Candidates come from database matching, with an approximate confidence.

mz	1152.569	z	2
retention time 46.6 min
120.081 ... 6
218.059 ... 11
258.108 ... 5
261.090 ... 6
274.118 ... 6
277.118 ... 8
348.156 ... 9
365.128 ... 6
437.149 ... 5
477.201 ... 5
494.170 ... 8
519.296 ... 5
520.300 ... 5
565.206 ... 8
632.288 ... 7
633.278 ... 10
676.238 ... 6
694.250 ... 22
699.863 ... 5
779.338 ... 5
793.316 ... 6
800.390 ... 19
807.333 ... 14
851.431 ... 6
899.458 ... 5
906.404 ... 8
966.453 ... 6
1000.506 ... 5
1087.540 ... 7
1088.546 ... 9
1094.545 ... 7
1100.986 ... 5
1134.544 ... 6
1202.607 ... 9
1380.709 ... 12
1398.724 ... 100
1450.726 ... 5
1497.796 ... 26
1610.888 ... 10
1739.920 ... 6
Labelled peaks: [(800.390, "y7"), (899.458, "y8 +V"), (1000.506, "y9 +T"), (1202.607, "y11 +TT"), (1398.724, "y13 +PV"), (699.863, "y13(2+)"), (1497.796, "y14 +V"), (1610.888, "y15 +I"), (1739.920, "y16 +E"), (218.059, "b2 +GC(cam)"), (365.128, "b3 +F"), (494.170, "b4 +Q(deam)"), (565.206, "b5 +A"), (694.250, "b6 +E"), (807.333, "b7 +I"), (906.404, "b8 +V"), (1380.709, "y13-18"), (676.238, "b6-18"), (779.338, "a7"), (277.118, "int FQ(deam)"), (348.156, "int FQ(deam)A"), (437.149, "int C(cam)FQ(deam)"), (477.201, "int FQ(deam)AE"), (120.081, "imm F")]
Suggested sequence: GC(cam)FQ(deam)AEIVPVTTTVHDDKGTK
Confidence in the match: 0.90
Competing matches: n/a
Mods: carbamidomethylation on C2 and deamidation on Q4
Elemental formula: C99H158N26O35S
Theoretical neutral mass: 2303.1104 Da
Cleavages seen: 11 of 20
Organism: Homo sapiens

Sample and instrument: Origin (species): Homo sapiens. Experimental condition: material: liver tissue; method: LC-MS/MS, Q Exactive HF. Protease for the digest: trypsin. Ions fragmented via HCD.